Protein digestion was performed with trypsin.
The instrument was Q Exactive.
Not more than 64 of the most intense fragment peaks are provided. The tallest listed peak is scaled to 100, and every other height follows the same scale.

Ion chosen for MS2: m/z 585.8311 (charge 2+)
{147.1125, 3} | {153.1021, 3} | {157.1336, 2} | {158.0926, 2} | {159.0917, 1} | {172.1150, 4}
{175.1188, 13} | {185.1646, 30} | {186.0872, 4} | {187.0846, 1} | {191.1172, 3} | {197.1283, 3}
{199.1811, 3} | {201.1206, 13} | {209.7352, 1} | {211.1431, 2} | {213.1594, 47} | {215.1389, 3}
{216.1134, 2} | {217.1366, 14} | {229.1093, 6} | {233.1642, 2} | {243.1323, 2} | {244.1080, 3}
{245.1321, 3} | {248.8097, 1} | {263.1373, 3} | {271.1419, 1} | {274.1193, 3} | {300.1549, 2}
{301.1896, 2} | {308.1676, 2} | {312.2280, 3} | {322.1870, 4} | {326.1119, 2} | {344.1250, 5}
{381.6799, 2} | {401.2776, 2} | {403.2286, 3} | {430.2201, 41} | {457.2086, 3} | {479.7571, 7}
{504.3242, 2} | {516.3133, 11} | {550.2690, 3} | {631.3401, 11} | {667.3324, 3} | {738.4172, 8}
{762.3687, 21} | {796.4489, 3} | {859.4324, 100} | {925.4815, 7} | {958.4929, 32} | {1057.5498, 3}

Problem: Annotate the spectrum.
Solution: y1-NH3 158.09; y1 175.12; a2 185.16; internal VP 197.13; b2 213.16; b3 312.23; internal PMD 344.13; y3 403.23; y7++ 430.22; internal PMDI 457.21; y8++ 479.76; y4 516.31; y5 631.34; y7 859.43; y8 958.49

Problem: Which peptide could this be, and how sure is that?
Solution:
#1 LVVPMDILDR (confident, 99%)

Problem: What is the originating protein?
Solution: Uncharacterized protein (AN1_LOCUS5616, A0A654EMV5), residues 160 to 169 (other genes whose proteins hold it: 2).

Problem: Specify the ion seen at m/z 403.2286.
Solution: m/z: 403.2286 | Ion: y3 | Description: the last 3 residues (LDR), charge 1+